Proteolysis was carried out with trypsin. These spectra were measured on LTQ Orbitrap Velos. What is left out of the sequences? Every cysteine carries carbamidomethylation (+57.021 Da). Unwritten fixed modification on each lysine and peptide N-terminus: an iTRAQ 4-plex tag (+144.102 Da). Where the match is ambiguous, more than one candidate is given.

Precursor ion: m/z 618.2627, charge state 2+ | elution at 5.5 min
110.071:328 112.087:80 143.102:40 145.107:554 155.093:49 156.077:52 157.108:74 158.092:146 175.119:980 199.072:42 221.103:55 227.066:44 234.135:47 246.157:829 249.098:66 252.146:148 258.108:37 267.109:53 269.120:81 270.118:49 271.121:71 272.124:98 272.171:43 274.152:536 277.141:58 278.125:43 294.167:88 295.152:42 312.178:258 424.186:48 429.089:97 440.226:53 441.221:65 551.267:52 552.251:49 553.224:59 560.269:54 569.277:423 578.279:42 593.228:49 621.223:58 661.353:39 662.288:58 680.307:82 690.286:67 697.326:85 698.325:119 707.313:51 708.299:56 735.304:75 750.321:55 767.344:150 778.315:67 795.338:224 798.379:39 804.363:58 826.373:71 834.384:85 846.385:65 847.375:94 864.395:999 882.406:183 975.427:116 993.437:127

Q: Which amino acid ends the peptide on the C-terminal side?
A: R = arginine.

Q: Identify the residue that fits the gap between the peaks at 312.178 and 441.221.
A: The peaks are 129.043 apart, matching glutamate (E) with residue mass 129.043.

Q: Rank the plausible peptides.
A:
* EPS(ph)EQEHR	99%

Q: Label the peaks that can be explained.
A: Imm-H 110.071, Imm-R-NH3 112.087, intact tag 145.107, y1-H2O 157.108, y1-NH3 158.092, y1 175.119, a1 246.157, EH-H2O internal 249.098, EQ internal 258.108, EH internal 267.109, b1 274.152, y2-H2O 294.167, y2-NH3 295.152, y2 312.178, b3-H3PO4 440.226, y3 441.221, y4-H2O 551.267, y4-NH3 552.251, y4 569.277, y5-H2O 680.307, b5-H3PO4 697.326, y5 698.325, y6-H3PO4 767.344, b6-H3PO4 826.373, y7-H3PO4 864.395

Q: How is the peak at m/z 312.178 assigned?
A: m/z 312.178, ion y2, the last 2 residues (HR), charge 1+.